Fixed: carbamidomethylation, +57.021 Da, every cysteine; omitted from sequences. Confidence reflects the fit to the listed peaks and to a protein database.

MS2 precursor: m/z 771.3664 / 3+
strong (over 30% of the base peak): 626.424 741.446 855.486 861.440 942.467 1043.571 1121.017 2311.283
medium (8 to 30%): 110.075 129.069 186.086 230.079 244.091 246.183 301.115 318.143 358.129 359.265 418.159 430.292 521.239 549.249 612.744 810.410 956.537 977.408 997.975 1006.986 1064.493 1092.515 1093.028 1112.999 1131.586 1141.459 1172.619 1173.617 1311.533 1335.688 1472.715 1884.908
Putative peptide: AGGDQYTFHYESTNDPVALVK (prob. 99%)
Precursor error: +0.7 ppm
Matched intensity: 65%
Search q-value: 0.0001
Precursor neutral mass: 2311.077 Da
Order not fixed by the main ion series: Y6-T7, P16-A18, V20-K21
Fragment ions:
- b3, 186.086
- internal-ND, 230.079
- internal-DQ, 244.091
- y2, 246.183
- b4, 301.115
- y3, 359.265
- internal-STND, 418.159
- internal-YTFH, 549.249
- y6, 626.424
- y7, 741.446
- y14^2+, 810.410
- y8, 855.486
- y16^2+, 942.467
- y9, 956.537
- b9, 977.408
- y17-NH3^2+, 997.975
- y10, 1043.571
- y19^2+, 1092.515
- y20^2+, 1121.017
- y11, 1172.619
- y12, 1335.688
- y13, 1472.715

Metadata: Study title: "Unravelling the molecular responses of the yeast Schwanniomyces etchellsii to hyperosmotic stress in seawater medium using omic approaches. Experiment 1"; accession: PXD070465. Conditions of this sample: organism: Schwanniomyces etchellsii; strain: CECT 11406; material: yeast cells. Proteins were digested with trypsin. Acquisition instrument: TripleTOF 6600+.